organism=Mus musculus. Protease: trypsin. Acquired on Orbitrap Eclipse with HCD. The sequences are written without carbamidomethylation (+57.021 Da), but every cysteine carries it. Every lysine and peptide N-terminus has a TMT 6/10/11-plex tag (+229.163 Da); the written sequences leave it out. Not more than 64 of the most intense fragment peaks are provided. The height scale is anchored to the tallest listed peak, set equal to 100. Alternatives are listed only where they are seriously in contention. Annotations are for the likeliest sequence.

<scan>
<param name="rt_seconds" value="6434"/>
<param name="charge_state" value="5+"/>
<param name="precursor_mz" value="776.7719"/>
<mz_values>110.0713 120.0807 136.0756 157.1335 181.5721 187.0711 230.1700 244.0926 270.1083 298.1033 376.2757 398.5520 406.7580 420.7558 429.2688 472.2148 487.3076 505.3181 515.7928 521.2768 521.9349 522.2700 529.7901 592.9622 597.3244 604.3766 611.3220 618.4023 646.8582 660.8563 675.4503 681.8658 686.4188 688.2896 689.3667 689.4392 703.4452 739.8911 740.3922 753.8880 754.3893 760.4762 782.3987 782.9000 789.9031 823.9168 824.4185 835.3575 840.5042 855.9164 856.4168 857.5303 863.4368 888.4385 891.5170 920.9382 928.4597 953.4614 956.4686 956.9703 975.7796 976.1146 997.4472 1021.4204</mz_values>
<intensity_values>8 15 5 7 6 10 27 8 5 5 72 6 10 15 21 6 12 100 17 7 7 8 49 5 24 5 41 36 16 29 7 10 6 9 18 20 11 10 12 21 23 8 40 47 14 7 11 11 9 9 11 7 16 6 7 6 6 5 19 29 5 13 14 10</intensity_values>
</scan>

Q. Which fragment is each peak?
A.
- 505.3181: y2
- 376.2757: y1
- 529.7901: b6++
- 782.9000: b11++ iso1
- 611.3220: b7++
- 782.3987: b11++
- 618.4023: y3
- 956.9703: y15++ iso1
- 660.8563: b8++
- 230.1700: cleaved tag
- 754.3893: b10++ iso1
- 753.8880: b10++
- 689.4392: y4
- 956.4686: y15++
- 689.3667: b9++
- 863.4368: y13++
- 420.7558: b5++
- 120.0807: imm. F
- 789.9031: y12++
- 487.3076: y2-H2O
- 703.4452: b4
- 856.4168: b12++ iso1
- 187.0711: int(GE)
- 681.8658: y10++
- 840.5042: b5
- 855.9164: b12++
- 244.0926: int(GEG)
- 110.0713: imm. H
- 522.2700: b11+++ iso1
- 760.4762: y5
- 891.5170: y6
- 675.4503: a4
- 521.9349: b11+++
- 521.2768: b6-NH3++
- 686.4188: b4-NH3
- 472.2148: int(ARED)
- 604.3766: b3
- 136.0756: imm. Y

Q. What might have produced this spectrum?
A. RAFVHW(diox)YVGEGM(ox)EEGEFSEAREDMAALEK [90%]

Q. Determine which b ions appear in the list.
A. b3, b4, b5, b6, b7, b8, b9, b10, b11 and b12.

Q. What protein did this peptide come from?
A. Tubulin alpha-1A chain (Tuba1a, P68369), residues 402 to 430; it is shared, with other genes numbering 3.